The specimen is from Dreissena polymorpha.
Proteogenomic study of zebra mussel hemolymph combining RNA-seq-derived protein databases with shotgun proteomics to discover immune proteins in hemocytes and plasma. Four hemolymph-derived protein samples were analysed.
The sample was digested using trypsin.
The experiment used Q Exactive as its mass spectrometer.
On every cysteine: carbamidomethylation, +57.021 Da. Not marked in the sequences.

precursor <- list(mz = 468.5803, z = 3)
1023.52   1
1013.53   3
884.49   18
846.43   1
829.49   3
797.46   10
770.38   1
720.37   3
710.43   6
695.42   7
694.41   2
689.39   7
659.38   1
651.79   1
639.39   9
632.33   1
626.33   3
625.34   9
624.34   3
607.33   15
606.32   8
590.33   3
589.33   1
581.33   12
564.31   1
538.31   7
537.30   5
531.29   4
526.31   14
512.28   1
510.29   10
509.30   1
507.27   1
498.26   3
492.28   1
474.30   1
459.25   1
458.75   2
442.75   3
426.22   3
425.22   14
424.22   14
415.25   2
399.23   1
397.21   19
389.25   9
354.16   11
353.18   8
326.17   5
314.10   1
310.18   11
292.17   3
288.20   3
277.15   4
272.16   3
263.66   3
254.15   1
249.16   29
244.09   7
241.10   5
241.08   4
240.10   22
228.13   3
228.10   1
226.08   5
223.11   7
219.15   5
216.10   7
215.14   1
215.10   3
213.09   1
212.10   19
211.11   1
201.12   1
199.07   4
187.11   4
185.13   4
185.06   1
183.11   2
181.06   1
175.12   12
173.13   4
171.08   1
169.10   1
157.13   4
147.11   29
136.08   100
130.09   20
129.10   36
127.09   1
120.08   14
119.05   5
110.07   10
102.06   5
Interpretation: YLNESSALHTLR
Confidence in the match: confident
Mass error: -1.0 ppm
Intensity explained: 36%
Cleavages seen: 10 of 11
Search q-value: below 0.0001
Species: Dreissena polymorpha
Neutral mass: 1402.719 Da
Residues whose order the peaks leave open: Y1-L2
Ion assignments:
imm(E) 102.06
imm(H) 110.07
imm(Y) 136.08
y1 175.12
a2 249.16
SAL-18 internal 254.15
y4(2+) 263.66
SAL internal 272.16
b2 277.15
y2 288.20
y3 389.25
y7(2+) 399.23
y8(2+) 442.75
y9-18(2+) 498.26
y9(2+) 507.27
y4 526.31
y5 639.39
y6 710.43
y7 797.46
y8 884.49
y9 1013.53